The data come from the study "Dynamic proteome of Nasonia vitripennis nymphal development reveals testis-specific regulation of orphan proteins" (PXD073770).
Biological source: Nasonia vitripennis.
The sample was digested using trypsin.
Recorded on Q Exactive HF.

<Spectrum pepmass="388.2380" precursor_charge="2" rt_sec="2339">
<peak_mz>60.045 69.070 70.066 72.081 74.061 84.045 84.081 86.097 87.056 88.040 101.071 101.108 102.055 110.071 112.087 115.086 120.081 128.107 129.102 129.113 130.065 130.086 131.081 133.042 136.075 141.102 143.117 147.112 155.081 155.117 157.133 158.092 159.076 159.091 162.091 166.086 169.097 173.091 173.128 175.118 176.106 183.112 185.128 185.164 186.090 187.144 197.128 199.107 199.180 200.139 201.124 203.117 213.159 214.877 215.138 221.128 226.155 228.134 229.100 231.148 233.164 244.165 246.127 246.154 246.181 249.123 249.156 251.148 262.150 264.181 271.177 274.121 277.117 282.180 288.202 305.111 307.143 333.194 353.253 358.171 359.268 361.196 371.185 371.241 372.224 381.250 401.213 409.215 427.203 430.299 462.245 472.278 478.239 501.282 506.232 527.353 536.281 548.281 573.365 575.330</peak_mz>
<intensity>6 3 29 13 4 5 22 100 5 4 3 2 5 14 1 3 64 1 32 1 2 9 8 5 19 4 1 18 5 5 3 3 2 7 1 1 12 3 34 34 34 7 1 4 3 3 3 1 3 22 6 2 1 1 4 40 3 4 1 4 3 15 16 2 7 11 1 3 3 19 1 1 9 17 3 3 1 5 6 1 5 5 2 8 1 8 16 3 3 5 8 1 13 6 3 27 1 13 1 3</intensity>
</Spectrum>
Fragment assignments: 147.11: y1 +K, 246.18: y2 +V, 359.27: y3 +L, 430.30: y4 +A, 527.35: y5 +P, 264.18: y5^2, 249.12: b2 +FT, 129.10: y1-18, 130.09: y1-17, 221.13: a2, 282.18: internal-PAL, 381.25: internal-PALV, 70.07: imm. P, 72.08: imm. V, 74.06: imm. T, 84.08: imm. K-17, 86.10: imm. L/I, 101.11: imm. K, 120.08: imm. F
Leading candidate: FTPALVK (prob. 98%)
PTMs: none; Calculated monoisotopic mass: 774.4640 Da; Backbone bonds with an ion: 5 of 6; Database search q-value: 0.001; From protein: CRAL-TRIO domain-containing protein (100122839, A0A7M7G9B5); Species: Nasonia vitripennis